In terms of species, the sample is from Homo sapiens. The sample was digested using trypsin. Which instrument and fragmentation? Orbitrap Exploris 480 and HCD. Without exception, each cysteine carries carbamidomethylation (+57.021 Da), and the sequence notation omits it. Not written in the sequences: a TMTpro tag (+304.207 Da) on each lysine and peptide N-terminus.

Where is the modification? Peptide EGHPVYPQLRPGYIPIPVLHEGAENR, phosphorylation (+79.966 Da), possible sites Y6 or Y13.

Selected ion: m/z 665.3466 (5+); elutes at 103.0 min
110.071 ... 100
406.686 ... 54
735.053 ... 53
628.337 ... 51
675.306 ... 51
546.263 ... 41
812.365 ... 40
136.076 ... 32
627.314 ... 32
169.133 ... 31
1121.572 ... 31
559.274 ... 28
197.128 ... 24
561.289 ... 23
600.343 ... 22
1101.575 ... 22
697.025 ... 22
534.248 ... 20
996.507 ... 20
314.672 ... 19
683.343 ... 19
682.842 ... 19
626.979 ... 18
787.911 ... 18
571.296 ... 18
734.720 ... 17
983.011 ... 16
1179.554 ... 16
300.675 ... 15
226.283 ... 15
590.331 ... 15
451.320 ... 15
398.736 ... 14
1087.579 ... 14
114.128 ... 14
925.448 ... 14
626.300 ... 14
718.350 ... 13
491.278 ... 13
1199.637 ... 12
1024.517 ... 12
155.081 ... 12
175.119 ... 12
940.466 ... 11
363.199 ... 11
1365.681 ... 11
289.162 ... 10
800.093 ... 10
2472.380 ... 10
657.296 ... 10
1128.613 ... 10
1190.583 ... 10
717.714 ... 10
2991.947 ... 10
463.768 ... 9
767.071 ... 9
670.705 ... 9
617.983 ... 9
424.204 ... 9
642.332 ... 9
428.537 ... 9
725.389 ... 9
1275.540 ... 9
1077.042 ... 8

Y6 accounts for b(6)++ at 534.248 and y(20)++ at 1128.613, which Y13 cannot do. Site assignment: Y6 (EGHPVY[Phospho]PQLRPGYIPIPVLHEGAENR).

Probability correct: 0.98
Matched peaks: y(1)+ +R at 175.119 | y(2)+ +N at 289.162 | y(5)+ +GAE at 546.263 | y(6)+ +E at 675.306 | y(7)+ +H at 812.365 | y(7)++ at 406.686 | y(8)+ +L at 925.448 | y(9)+ +V at 1024.517 | y(10)+ +P at 1121.572 | y(10)++ at 561.289 | y(20)++ at 1128.613 | b(2)+ +EG at 491.278 | b(3)+ +H at 628.337 | b(3)++ at 314.672 | b(4)+ +P at 725.389 | b(4)++ at 363.199 | b(6)++ +VY[Phospho] at 534.248 | b(13)+++ at 626.979 | b(14)++ +I at 996.507 | b(15)+++ +P at 697.025 | b(16)++ +I at 1101.575 | b(16)+++ at 734.720 | b(17)+++ +P at 767.071 | b(18)++ +V at 1199.637 | b(18)+++ at 800.093 | y(6)-H2O+ at 657.296 | a(3)+ at 600.343 | int(PG) at 155.081 | int(PV-CO) at 169.133 | int(PV) at 197.128 | imm H at 110.071 | imm Y at 136.076 | b(13)+++ M+1 at 627.314